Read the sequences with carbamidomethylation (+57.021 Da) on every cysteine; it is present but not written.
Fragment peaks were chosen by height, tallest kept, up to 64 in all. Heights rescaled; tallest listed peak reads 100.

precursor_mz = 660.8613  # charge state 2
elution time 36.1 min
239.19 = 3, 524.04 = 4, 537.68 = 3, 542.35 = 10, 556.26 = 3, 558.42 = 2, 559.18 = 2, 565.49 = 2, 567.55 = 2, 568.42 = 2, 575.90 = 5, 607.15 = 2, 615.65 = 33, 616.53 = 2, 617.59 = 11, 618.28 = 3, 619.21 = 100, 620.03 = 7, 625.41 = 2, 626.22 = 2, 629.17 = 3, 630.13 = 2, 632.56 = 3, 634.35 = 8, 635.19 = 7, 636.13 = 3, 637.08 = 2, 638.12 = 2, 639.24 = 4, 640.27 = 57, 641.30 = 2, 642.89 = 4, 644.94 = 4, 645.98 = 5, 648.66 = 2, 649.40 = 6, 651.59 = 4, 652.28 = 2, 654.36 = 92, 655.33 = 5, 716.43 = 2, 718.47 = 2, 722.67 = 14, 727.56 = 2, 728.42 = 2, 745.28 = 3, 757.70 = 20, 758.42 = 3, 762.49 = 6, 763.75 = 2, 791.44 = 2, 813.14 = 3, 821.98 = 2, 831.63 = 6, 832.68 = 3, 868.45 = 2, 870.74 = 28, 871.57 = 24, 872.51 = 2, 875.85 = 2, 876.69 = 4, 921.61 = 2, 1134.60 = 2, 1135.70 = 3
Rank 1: SVGSDIINQIFK (probable, 90%)
Molecular formula: C59H97N15O19
Mass error: -0.4 ppm
Share of listed intensity explained: 23%
Bond coverage: 4 of 11
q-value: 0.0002
Order taken from the database: G3-I6, N8-K12
Identified fragments:
649.40	y(5)
762.49	y(6)
1134.60	y(10)
617.59	y(11)^2+
559.18	b(6)
654.36	b(7)-18
758.42	a(8)
655.33	b(7)-18 isotope

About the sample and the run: Sampled organism(s): Eubacterium limosum. The sample: strain: ATCC 8486; material: cells; medium: defined medium with 50 mM proline betaine; treatment: growth substrate proline betaine. Digestion: trypsin. Instrument | Orbitrap Fusion. MS2 resolution: low (0.5 m/z tolerance).